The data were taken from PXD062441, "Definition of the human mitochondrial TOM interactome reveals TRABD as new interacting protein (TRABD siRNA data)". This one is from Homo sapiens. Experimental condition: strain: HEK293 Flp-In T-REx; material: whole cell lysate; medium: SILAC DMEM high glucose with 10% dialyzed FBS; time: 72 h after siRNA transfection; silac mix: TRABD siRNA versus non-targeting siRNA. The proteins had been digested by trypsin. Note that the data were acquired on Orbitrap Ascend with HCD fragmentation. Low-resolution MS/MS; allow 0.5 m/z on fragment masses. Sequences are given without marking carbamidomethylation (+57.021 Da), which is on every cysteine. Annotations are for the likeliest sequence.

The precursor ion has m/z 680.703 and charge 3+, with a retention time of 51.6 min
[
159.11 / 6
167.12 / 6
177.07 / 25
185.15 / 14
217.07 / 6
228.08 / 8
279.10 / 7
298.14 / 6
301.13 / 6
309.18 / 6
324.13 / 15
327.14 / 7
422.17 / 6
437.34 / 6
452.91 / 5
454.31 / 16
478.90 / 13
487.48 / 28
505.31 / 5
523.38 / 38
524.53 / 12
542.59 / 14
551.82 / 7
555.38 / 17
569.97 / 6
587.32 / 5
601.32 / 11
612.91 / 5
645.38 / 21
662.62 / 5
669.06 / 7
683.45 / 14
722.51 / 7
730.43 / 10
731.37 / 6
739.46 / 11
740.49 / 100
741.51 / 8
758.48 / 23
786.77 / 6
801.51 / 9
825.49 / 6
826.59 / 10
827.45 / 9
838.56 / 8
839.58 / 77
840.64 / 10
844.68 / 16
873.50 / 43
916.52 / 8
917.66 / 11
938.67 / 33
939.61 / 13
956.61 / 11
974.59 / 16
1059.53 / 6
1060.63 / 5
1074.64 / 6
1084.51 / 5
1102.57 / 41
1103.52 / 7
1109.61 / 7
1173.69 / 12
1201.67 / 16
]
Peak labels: y_7 = 740.49; y_8 = 839.58; b_7 = 873.50; b_9 = 1102.57; y_9 = 938.67; b_6 = 758.48; b_5 = 645.38; y_5 = 555.38; b_8 = 974.59; b_10 = 1201.67; y_4 = 454.31; y_6 = 683.45; y_1 = 185.15; y_9 isotope = 939.61; b_8-H2O = 956.61; b_10²⁺ = 601.32; a_6 = 730.43; y_8 isotope = 840.64; y_7 isotope = 741.51; b_9 isotope = 1103.52; y_7-H2O = 722.51; b_9²⁺ = 551.82; y_2 = 298.14; y_1-H2O = 167.12; b_9-H2O = 1084.51
Candidates, best first:
- VR[+10.0083]DTYLDTQVVGQTGVIR[+10.0083] (0.99)
Elemental formula: C75[13C]12H146N18[15N]8O29
Calculated mass: 2039.0914 Da
Matched intensity: 59%
Backbone bonds with an ion: 12 of 17
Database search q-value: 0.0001
Protein: Transcription elongation factor SPT5 (SUPT5H, O00267)
Taxon: Homo sapiens
Measured neutral mass: 2039.087 Da